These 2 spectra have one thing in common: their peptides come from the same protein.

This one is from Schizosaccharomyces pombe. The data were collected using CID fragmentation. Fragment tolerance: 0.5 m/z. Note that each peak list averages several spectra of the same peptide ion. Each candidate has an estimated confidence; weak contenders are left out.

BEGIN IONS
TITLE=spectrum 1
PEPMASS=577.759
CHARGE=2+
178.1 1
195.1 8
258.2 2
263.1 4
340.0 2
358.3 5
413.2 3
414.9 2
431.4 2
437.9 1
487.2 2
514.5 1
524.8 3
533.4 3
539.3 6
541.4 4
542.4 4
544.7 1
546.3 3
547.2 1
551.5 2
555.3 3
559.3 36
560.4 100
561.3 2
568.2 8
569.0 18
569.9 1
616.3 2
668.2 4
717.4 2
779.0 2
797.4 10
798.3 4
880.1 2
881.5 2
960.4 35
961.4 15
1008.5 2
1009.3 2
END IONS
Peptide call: GHYEETYQK
How sure: secure, 99%
Matched peaks: y4 539.3, y5 +E 668.2, y6 +E 797.4, y7 +Y 960.4, b2 +GH 195.1, b3 +Y 358.3, b4 +E 487.2, b5 +E 616.3, b6 +T 717.4, b8 +YQ 1008.5, b3-H2O 340.0, prec-H2O^2+ 569.0, y6 iso1 798.3, y7 iso1 961.4

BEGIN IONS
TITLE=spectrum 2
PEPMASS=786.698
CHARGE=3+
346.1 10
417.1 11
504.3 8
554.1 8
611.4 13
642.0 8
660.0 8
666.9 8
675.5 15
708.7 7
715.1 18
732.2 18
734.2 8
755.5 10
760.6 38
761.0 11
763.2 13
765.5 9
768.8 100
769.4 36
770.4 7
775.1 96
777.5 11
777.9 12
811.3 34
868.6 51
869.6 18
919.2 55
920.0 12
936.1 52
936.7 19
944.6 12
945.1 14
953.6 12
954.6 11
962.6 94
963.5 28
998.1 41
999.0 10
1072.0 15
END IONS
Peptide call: ESFASTDTGLQNNSTATSENKR
How sure: secure, 99%
Matched peaks: y6 734.2, y11^2+ 611.4, y12^2+ +Q 675.5, y13^2+ +L 732.2, y14^2+ +G 760.6, y15^2+ +T 811.3, y16^2+ +D 868.6, y17^2+ +T 919.2, y18^2+ +S 962.6, y18^3+ 642.0, y19^2+ +A 998.1, y20^2+ +F 1072.0, b15^2+ 777.5, y18-H2O^2+ 953.6, y20-H2O^3+ 708.7, b3-H2O 346.1, b5-H2O 504.3, y3 or b4-H2O 417.1

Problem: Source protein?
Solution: Pre-rRNA-processing protein rix1 (rix1, P87243).

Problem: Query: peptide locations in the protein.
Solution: GHYEETYQK (273-281), ESFASTDTGLQNNSTATSENKR (650-671).

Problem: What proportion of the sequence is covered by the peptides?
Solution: 4% of the sequence (31 out of 828 residues).